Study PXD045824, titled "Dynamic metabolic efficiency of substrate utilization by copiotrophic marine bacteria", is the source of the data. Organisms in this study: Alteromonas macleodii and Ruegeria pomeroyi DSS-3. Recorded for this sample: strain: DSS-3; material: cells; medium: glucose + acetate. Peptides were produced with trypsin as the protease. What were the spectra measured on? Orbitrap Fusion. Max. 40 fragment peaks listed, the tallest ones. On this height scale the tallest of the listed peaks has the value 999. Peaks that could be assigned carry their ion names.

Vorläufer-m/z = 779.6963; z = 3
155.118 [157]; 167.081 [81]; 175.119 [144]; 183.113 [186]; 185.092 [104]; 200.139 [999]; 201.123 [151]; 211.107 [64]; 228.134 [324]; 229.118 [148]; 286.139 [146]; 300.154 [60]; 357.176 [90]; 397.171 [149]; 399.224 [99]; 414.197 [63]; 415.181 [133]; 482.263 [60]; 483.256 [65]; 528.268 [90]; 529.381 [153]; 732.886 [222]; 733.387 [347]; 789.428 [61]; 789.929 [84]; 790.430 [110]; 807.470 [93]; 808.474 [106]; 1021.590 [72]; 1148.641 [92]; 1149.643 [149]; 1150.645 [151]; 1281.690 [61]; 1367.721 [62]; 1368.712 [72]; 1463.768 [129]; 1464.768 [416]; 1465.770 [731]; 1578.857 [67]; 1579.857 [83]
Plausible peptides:
#1 EMQDEFAVASQNKAEAAQNAGK: 0.60